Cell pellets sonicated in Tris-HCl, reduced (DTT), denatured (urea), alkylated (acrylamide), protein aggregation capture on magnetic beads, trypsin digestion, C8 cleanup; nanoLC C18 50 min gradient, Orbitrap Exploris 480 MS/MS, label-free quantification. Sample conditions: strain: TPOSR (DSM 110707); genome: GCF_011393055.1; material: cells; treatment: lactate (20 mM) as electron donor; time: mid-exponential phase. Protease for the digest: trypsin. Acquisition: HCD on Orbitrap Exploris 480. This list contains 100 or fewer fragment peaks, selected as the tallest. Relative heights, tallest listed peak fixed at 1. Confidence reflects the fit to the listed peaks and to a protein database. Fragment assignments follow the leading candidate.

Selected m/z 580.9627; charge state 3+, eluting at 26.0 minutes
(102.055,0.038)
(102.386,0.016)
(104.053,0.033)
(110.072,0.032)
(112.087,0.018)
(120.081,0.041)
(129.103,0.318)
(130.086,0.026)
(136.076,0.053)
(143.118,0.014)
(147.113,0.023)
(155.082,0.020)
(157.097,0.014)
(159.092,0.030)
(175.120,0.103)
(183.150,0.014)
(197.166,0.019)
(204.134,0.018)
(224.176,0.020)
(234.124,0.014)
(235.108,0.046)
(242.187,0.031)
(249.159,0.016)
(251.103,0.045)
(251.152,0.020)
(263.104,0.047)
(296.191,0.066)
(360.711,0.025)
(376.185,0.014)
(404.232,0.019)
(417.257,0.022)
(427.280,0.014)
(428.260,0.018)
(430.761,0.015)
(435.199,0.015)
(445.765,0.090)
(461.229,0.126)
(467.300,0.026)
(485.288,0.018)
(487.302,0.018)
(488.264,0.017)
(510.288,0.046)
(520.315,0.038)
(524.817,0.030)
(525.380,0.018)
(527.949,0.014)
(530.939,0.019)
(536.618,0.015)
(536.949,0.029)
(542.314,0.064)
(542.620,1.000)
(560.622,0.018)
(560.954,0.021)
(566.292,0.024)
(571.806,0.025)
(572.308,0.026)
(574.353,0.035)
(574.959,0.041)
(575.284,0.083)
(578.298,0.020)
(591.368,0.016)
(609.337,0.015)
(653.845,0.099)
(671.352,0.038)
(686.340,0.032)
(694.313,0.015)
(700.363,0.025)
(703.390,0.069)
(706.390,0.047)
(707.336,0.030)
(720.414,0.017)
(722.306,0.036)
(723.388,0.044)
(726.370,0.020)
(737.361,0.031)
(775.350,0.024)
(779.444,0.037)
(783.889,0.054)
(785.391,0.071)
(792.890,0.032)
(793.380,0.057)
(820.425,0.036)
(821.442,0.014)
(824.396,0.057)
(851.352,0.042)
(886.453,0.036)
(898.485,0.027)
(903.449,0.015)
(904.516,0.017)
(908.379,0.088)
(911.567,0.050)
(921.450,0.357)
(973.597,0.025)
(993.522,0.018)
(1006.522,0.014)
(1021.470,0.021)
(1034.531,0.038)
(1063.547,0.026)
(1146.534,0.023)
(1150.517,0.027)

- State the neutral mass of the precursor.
  Mass (neutral) 1739.866 Da, computed as (m/z − 1.00728) × 3.

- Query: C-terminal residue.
  It is arginine (R).

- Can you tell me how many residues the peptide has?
  Number of residues: 14.

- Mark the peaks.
  - 175.12: y1
- 591.37: y4
- 296.19: y4 2+
- 720.41: y5
- 360.71: y5 2+
- 417.26: y6 2+
- 445.77: y7 2+
- 510.29: y8 2+
- 653.85: y11 2+
- 488.26: y12 3+
- 542.62: y13 3+
- 435.20: b3
- 722.31: b6
- 851.35: b7
- 908.38: b8
- 1021.47: b9
- 1150.52: b10
- 783.89: b13 2+
- 427.28: y3-NH3
- 574.35: y4-NH3
- 703.39: y5-NH3
- 566.29: y9-NH3 2+
- 723.39: y12-NH3 2+
- 251.10: a2
- 694.31: a6
- 574.96: parent-H2O 3+
- 575.28: parent-NH3 3+
- 102.06: imm(E)
- 112.09: imm(R-NH3)
- 120.08: imm(F)
- 136.08: imm(Y)

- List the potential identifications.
  DYRGTEEGIEFLRR
Probability: 99%